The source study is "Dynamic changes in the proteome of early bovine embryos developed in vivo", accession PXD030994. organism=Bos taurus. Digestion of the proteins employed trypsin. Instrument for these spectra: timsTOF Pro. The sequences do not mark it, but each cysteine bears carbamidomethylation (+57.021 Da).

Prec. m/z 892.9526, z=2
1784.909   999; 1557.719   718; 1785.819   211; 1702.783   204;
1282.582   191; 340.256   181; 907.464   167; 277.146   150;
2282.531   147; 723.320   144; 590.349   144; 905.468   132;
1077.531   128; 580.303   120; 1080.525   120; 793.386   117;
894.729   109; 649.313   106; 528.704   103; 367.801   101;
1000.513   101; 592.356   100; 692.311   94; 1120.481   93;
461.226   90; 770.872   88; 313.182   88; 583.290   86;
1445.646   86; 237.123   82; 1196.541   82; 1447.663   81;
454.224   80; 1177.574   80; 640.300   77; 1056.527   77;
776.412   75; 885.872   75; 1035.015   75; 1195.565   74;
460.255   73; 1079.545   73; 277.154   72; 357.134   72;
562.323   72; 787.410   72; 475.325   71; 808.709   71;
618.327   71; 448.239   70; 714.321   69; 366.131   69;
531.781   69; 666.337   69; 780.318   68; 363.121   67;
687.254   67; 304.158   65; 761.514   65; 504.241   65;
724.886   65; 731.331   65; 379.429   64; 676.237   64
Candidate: LILYSDGDSLQYIER
How sure: 99%
Molecular formula: C80H125N19O27; Precursor mass error: -4.8 ppm; Source protein: Serine/threonine-protein kinase PLK1 (PLK1, Q2TA25); Residues: 440-454; Species: Bos taurus; Observed mass: 1783.891 Da
Peak identities: 304.158 y2+ | 340.256 b3+ | 580.303 y4+ | 590.349 b5+ | 714.321 y12-H2O++ | 723.320 y12++ | 770.872 y13-H2O++ | 1077.531 b10+ | 1080.525 y9+ | 1195.565 y10+ | 1282.582 y11+ | 1445.646 y12+